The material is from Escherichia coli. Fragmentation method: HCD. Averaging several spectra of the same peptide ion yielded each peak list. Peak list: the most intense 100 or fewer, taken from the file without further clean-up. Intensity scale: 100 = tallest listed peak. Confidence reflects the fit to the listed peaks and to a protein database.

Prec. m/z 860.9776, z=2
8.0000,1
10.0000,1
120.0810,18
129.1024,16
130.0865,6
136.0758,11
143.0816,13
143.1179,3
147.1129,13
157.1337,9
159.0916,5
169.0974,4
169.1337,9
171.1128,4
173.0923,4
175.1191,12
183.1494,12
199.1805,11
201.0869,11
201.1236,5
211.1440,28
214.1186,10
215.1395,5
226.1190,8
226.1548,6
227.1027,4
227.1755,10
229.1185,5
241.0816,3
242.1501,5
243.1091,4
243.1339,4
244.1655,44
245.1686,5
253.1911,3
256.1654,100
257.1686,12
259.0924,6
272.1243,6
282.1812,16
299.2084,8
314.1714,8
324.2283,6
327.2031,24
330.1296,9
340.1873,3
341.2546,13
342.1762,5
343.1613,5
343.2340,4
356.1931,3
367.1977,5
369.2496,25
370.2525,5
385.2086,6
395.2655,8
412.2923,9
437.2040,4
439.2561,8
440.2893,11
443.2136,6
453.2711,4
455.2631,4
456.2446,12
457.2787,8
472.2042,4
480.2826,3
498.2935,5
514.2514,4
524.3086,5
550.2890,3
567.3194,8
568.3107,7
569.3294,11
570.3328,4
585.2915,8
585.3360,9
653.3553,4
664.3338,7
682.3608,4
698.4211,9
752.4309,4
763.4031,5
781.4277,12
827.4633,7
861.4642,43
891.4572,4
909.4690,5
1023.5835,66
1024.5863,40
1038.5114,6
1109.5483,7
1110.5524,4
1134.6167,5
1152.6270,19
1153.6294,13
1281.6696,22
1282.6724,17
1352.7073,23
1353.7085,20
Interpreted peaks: y(1)-H2O 129.1024 | y(1)-NH3 130.0865 | b(2) 143.0816 | y(1) 147.1129 | internal AE-CO 173.0923 | internal LL-CO 199.1805 | internal AE 201.0869 | internal VE-CO 201.1236 | internal NV 214.1186 | internal EI-CO 215.1395 | y(2)-H2O 226.1548 | internal EP 227.1027 | internal LL 227.1755 | internal VE 229.1185 | internal EE-H2O 241.0816 | internal IQ 242.1501 | internal QN 243.1091 | internal EI 243.1339 | y(2) 244.1655 | y(2) M+1 245.1686 | b(3) 256.1654 | b(3) M+1 257.1686 | internal EE 259.0924 | internal LAE 314.1714 | internal AEE 330.1296 | a(4) 341.2546 | internal QNV 342.1762 | y(3) 343.2340 | internal IQN 356.1931 | b(4) 369.2496 | b(4) M+1 370.2525 | a(5) 412.2923 | internal PVEI 439.2561 | b(5) 440.2893 | internal LAEE 443.2136 | internal IQNV 455.2631 | y(4) 457.2787 | internal PVEIQ 567.3194 | y(5)-NH3 568.3107 | b(6) 569.3294 | b(6) M+1 570.3328 | y(5) 585.3360 | y(6) 698.4211 | y(14)-NH3^2+ 781.4277 | y(7) 827.4633 | y(9) 1023.5835 | y(9) M+1 1024.5863 | y(10)-H2O 1134.6167 | y(10) 1152.6270 | y(10) M+1 1153.6294 | y(11) 1281.6696 | y(11) M+1 1282.6724 | y(12) 1352.7073 | y(12) M+1 1353.7085
Suggested sequence: AALLAEEPVEIQNVPK, 0.99
Modifications: none; Chemical formula: C77H129N19O25; Calculated mass: 1719.9407 Da; Protein's organism: Escherichia coli